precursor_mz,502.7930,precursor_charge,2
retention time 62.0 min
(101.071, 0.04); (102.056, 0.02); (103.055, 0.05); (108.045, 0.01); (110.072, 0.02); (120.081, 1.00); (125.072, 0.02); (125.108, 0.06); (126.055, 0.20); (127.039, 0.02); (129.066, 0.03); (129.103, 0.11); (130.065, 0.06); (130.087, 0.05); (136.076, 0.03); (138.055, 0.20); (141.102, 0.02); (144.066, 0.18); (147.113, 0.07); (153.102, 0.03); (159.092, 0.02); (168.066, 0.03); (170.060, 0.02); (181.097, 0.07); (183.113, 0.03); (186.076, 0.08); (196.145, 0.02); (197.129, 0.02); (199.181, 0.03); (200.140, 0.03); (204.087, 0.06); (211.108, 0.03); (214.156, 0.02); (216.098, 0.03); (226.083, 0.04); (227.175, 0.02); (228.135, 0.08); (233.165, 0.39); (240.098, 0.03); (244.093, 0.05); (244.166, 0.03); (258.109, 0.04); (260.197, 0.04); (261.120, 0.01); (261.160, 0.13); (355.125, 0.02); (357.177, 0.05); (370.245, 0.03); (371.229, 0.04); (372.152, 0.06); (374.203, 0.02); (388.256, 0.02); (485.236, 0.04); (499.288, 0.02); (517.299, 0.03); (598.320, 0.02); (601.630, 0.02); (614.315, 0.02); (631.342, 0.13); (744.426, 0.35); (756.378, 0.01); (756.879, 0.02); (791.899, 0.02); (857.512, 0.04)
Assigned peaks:
- 147.113: y1 +K
- 260.197: y2 +L
- 388.256: y3 +Q
- 517.299: y4 +E
- 631.342: y5 +N
- 744.426: y6 +L
- 857.512: y7 +L
- 261.160: b2 +FL
- 129.103: y1-18
- 130.087: y1-17
- 370.245: y3-18
- 371.229: y3-17
- 499.288: y4-18
- 614.315: y5-17
- 233.165: a2
- 199.181: internal LL-28
- 200.140: internal LN-28
- 216.098: internal NE-28
- 226.083: internal NE-18
- 227.175: internal LL
- 228.135: internal LN
- 240.098: internal EQ-18
- 244.093: internal NE
- 258.109: internal EQ
- 357.177: internal LNE
- 372.152: internal NEQ
- 485.236: internal LNEQ
- 101.071: imm Q
- 102.056: imm E
- 120.081: imm F
Leading candidate: FLLNEQLK
Confidence: 99%
Modified residues: none
Molecular formula: C47H77N11O13
Monoisotopic mass: 1003.5702 Da
Precursor mass error: +1.2 ppm
Explained intensity: 67%
From protein: Lon protease homolog, mitochondrial (Bma-lonp-1, A0A0K0IZJ4)
Position in protein: 379-386
Order not fixed by the main ion series: none

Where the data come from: Derived from Brugia malayi. Experimental condition: material: microfilariae; time: microfilariae; treatment: PNGase F deglycosylation in 18O water; extract: total tryptic peptides (no enrichment). The digesting enzyme was trypsin. The peptide ions were fragmented by HCD; the mass spectrometer was Q Exactive.